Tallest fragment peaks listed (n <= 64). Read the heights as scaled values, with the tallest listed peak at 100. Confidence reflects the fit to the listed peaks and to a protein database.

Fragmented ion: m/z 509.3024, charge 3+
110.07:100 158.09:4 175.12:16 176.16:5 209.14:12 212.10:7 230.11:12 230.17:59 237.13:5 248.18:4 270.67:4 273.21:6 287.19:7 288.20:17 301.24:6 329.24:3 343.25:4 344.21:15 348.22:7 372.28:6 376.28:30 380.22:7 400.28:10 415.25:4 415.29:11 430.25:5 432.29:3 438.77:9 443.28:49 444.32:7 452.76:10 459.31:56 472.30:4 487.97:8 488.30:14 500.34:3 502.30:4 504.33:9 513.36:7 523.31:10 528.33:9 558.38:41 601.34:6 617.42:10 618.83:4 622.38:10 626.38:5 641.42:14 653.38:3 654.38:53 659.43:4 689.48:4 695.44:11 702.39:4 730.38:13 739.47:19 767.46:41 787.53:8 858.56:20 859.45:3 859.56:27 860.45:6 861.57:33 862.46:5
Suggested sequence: (+229.16)-NVPNLHVM(+15.99)K(+229.16)
Estimated confidence: 99%
Mods: a TMT 6/10/11-plex tag on the N-terminus, oxidation on M8 and a TMT 6/10/11-plex tag on K9
Mass error: +0.1 ppm
Share of listed intensity explained: 60%
What each peak is:
  376.28 y(1)
  523.31 y(2)
  622.38 y(3)
  380.22 y(4)++
  344.21 b(1)
  443.28 b(2)
  654.38 b(4)
  767.46 b(5)
  452.76 b(6)++
  502.30 b(7)++
  459.31 y(2)-CH4SO
  558.38 y(3)-CH4SO
  695.44 y(4)-CH4SO
  348.22 y(4)-CH4SO++
  415.29 a(2)
  626.38 a(4)
  739.47 a(5)
  487.97 parent-CH4SO+++
  110.07 Imm-H
  230.17 whole tag

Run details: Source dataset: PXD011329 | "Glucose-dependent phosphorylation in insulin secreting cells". The sample was prepared from Rattus norvegicus. Conditions of this sample: strain: INS-1E; material: cell lysate; medium: Krebs-Ringer bicarbonate HEPES buffer; multiplexed conditions: high glucose 16.7 mM and low glucose 2.5 mM at 5, 30 and 60 min. Protein cleavage by trypsin. Source instrument: LTQ Orbitrap Elite.